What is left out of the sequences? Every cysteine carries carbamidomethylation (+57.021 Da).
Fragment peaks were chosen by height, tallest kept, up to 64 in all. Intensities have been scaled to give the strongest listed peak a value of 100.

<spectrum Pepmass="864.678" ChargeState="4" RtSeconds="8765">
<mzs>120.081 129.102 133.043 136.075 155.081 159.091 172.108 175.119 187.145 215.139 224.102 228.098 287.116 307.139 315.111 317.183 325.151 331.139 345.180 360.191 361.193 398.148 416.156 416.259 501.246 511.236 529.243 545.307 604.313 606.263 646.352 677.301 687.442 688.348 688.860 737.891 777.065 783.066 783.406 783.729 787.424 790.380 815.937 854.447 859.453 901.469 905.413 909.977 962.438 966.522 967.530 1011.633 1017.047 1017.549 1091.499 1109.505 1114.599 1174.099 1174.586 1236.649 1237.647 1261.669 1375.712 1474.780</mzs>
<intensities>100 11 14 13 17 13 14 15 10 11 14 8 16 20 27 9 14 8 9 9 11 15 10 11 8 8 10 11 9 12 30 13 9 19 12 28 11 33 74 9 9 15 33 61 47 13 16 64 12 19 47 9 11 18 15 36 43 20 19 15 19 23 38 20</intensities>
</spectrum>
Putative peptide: WGSFQALDGFPGCTLTSGVVNFFLAHTEQLR - confident
Mods: only the fixed ones
Molecular formula: C158H231N41O45S
Monoisotopic mass: 3454.6768 Da
Matched intensity: 76%
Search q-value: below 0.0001
Measured neutral mass: 3454.683 Da
Order taken from the database: W1-S3, F4-Q5, P11-C13, Q29-L30
Peaks accounted for: {"imm(F)": 120.081, "imm(C(cam))": 133.043, "internal-PG": 155.081, "imm(W)": 159.091, "y1": 175.119, "internal-TL-CO": 187.145, "internal-TL": 215.139, "internal-PGC": 315.111, "b3": 331.139, "y3": 416.259, "internal-PGCTL": 529.243, "y4": 545.307, "b5": 606.263, "y5": 646.352, "b6": 677.301, "y12^2": 737.891, "y21^3": 783.066, "y6": 783.406, "y13^2": 787.424, "b7": 790.380, "y14^2": 815.937, "y7": 854.447, "y15^2": 859.453, "y16-NH3^2": 901.469, "b8": 905.413, "y16^2": 909.977, "b9": 962.438, "y17^2": 966.522, "y8": 967.530, "y18^2": 1017.047, "y18^2 M+1": 1017.549, "b10-H2O": 1091.499, "b10": 1109.505, "y9": 1114.599, "y21^2": 1174.099, "y10": 1261.669, "y11": 1375.712, "y12": 1474.780}

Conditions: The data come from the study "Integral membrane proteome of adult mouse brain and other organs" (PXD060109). Biological source: Mus musculus. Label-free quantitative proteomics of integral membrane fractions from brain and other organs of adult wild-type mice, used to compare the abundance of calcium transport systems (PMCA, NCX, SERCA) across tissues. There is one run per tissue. The sample: genotype: wild type; material: intestine; extract: integral membrane fraction (carbonate-extracted); time: adult. Proteolysis was carried out with trypsin.